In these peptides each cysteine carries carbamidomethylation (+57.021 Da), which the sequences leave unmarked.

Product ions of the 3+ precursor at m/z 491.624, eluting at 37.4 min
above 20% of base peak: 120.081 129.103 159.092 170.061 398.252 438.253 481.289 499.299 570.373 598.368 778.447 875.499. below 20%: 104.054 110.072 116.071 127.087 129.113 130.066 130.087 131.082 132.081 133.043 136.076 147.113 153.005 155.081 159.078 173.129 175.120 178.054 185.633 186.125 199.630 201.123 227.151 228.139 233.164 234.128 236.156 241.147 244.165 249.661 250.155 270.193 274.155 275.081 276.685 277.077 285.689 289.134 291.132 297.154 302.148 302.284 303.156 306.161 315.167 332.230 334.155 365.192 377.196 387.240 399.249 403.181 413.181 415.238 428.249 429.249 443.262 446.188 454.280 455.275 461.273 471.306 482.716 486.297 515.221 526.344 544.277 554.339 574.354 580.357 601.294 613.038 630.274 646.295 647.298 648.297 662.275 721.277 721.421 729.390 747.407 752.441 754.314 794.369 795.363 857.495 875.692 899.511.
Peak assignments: 147.113 [y1], 332.230 [y3], 461.273 [y4], 574.354 [y5], 721.421 [y6], 778.447 [y7], 875.499 [y8], 438.253 [y8²⁺], 270.193 [b2], 398.252 [b3], 199.630 [b3²⁺], 499.299 [b4], 250.155 [b4²⁺], 598.368 [b5], 752.441 [b7], 899.511 [b8], 129.103 [y1-H2O], 130.087 [y1-NH3], 443.262 [y4-H2O], 857.495 [y8-H2O], 429.249 [y8-H2O²⁺], 127.087 [b2-NH3²⁺], 481.289 [b4-H2O], 241.147 [b4-H2O²⁺], 580.357 [b5-H2O], 129.113 [a1], 471.306 [a4], 570.373 [a5], 155.081 [internal-PG], 173.129 [internal-TV-CO], 186.125 [internal-GK], 201.123 [internal-TV], 297.154 [internal-EGK-H2O], 302.148 [internal-PGF], 315.167 [internal-EGK], 415.238 [internal-PGFI], 428.249 [internal-IEGK], 544.277 [internal-PGFIE], 120.081 [imm F]
Peptide: RLQTVPGFIEGKK - firm, 99%
PTMs: none
Calculated mass: 1471.8511 Da
Intensity explained: 66%
Bonds covered: 10 of 12
Source protein: Extrinsic protein in photosystem II (Esi_0099_0089, D8LUC2)
Position in protein: 128-140
Organism: Ectocarpus siliculosus
Order not fixed by the main ion series: R1-L2, G11-K12

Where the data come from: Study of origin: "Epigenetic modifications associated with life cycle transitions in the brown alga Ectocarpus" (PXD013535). The sample material stems from Ectocarpus siliculosus. Experimental condition: strain: Ec32; material: histones from isolated nuclei; extract: acid-extracted histones, SDS-PAGE gel band, protease digest. The peptides result from digestion with trypsin. Spectra were acquired by HCD fragmentation; the instrument was Q Exactive HF-X.